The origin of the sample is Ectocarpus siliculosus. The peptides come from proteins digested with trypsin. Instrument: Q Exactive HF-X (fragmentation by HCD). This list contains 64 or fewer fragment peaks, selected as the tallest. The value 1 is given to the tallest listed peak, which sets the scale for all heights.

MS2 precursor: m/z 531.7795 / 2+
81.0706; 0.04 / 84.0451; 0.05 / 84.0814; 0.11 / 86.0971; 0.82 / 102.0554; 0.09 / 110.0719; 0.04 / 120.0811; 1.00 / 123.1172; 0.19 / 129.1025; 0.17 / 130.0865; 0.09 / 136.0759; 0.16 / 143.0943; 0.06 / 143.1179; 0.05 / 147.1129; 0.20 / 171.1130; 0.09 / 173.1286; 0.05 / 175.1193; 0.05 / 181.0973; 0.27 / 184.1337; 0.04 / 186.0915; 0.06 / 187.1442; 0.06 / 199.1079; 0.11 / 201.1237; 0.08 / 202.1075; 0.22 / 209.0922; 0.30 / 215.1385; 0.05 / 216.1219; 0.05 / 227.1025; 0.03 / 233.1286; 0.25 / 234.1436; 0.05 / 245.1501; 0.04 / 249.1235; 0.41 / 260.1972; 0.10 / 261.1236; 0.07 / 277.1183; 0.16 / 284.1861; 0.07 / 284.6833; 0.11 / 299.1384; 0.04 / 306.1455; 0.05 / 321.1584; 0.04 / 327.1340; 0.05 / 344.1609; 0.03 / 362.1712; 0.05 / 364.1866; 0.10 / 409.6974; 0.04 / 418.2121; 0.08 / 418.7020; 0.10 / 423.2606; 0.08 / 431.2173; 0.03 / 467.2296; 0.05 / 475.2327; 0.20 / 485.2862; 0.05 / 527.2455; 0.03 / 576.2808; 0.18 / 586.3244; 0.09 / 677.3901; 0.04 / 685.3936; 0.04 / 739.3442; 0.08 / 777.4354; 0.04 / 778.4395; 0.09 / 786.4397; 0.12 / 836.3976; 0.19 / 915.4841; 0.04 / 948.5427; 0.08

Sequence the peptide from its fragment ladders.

Charge 2+ and m/z 531.7795 put the neutral mass of the precursor at 1061.544 Da.

Starting from water plus a proton (19.018), the y series reads from the C-terminus:
y1 147.1129: +128.0951 = K
y2 260.1972: +113.0843 = L/I
y3 423.2606: +163.0634 = Y
y4 586.3244: +163.0638 = Y
y5 685.3936: +99.0692 = V
y6 786.4397: +101.0461 = T
y7 915.4841: +129.0444 = E
End of the y ladder to MH+: 147.07 = F

Spectrum assigned to FETVYYLK (calc. 1061.543 Da). The masses do not tell L from I, so that choice is not read from the ladders.

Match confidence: almost certain
Fragment matches: 84.05 is imm E-H2O | 84.08 is imm K-NH3 | 86.10 is imm L/I | 102.06 is imm E | 120.08 is imm F | 129.10 is y1-H2O | 130.09 is y1-NH3 | 136.08 is imm Y | 147.11 is y1 | 173.13 is internal TV-CO | 201.12 is internal TV | 249.12 is a2 | 260.20 is y2 | 277.12 is b2 | 299.14 is internal YY-CO | 327.13 is internal YY | 364.19 is internal TVY | 423.26 is y3 | 586.32 is y4 | 685.39 is y5 | 786.44 is y6 | 915.48 is y7